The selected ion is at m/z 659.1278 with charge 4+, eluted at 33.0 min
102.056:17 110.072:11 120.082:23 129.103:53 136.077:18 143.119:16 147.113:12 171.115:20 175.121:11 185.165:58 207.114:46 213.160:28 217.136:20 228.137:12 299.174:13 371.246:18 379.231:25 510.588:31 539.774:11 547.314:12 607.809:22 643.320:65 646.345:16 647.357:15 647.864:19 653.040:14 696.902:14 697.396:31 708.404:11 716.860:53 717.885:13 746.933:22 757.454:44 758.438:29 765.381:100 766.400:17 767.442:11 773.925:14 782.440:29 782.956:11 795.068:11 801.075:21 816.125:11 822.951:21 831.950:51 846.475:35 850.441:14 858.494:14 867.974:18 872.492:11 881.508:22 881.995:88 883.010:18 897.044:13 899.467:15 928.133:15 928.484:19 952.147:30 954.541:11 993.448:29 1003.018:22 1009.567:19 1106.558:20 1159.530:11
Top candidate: ASAPSLHILRADVTTEITPLIGTEK, high
Modifications: none; Explained intensity: 22%; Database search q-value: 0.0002; Protein's organism: Acididesulfobacillus acetoxydans; Neutral mass: 2632.482 Da; Order not fixed by the main ion series: A1-L9, R10-T15, P19-L20, I21-E24
Identified fragments:
102.056 17 imm(E)
110.072 11 imm(H)
120.082 23 none
129.103 53 y1-H2O
136.077 18 none
143.119 16 none
147.113 12 y1
171.115 20 none
175.121 11 none
185.165 58 none
207.114 46 none
213.160 28 none
217.136 20 none
228.137 12 none
299.174 13 none
371.246 18 none
379.231 25 y7++
510.588 31 none
539.774 11 none
547.314 12 y5
607.809 22 none
643.320 65 none
646.345 16 b7-H2O
647.357 15 none
647.864 19 none
653.040 14 none
696.902 14 none
697.396 31 none
708.404 11 b14-NH3++
716.860 53 none
717.885 13 none
746.933 22 none
757.454 44 y7
758.438 29 b15-H2O++
765.381 100 none
766.400 17 none
767.442 11 b15++
773.925 14 none
782.440 29 none
782.956 11 none
795.068 11 none
801.075 21 none
816.125 11 none
822.951 21 b16-H2O++
831.950 51 b16++
846.475 35 none
850.441 14 none
858.494 14 y8
867.974 18 none
872.492 11 y16++
881.508 22 none
881.995 88 none
883.010 18 none
897.044 13 none
899.467 15 none
928.133 15 none
928.484 19 none
952.147 30 none
954.541 11 none
993.448 29 none
1003.018 22 none
1009.567 19 none
1106.558 20 none
1159.530 11 none

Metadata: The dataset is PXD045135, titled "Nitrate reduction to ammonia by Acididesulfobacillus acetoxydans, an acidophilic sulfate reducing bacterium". The origin of the sample is Acididesulfobacillus acetoxydans. Sample conditions: strain: DSM 29876; material: cells; medium: anoxic basal medium with glycerol and yeast extract; time: mid-exponential phase; treatment: sulfate as electron acceptor (20 mM sulfate). For digestion, trypsin was used. MS instrument: Orbitrap Exploris 480 | fragmentation: HCD.